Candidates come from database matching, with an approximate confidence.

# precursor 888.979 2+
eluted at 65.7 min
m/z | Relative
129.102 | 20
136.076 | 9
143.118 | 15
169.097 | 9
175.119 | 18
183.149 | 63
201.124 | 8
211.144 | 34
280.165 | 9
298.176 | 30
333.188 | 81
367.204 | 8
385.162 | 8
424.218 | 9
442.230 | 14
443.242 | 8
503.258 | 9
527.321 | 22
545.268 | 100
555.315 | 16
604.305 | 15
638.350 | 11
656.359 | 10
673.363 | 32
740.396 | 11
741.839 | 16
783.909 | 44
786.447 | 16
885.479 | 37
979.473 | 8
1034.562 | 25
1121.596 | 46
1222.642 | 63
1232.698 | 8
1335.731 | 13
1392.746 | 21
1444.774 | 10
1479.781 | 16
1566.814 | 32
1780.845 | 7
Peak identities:
y5: 545.268
y3: 333.188
a2: 183.149
y11: 1222.642
y10: 1121.596
y15++: 783.909
b2: 211.144
y15: 1566.814
y6: 673.363
b3: 298.176
y9: 1034.562
a6: 527.321
y13: 1392.746
y1: 175.119
b6: 555.315
y7: 786.447
y14: 1479.781
b5: 442.230
y12: 1335.731
b7-H2O: 638.350
y14++: 740.396
b7: 656.359
b14: 1444.774
b3-H2O: 280.165
b5-H2O: 424.218
b12: 1232.698
int. LS: 201.124
Match: PLSSGLTSFTLKPDGTR
Chance of being right: 99%
Modifications: none; Formula: C78H129N21O26; Matched intensity: 82%; Backbone bonds with an ion: 12 of 16; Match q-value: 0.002; Source protein: Sal-like protein 4 (Sall4, Q8BX22); Protein positions: 306-322; Protein's organism: Mus musculus

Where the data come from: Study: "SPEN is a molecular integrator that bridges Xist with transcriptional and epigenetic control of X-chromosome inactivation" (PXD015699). The sample analysed here came from Mus musculus. Sample conditions: material: nuclear extract; extract: GFP-trap immunoprecipitate. The peptides come from proteins digested with trypsin. Fragment spectra were generated by HCD and measured on Q Exactive HF-X.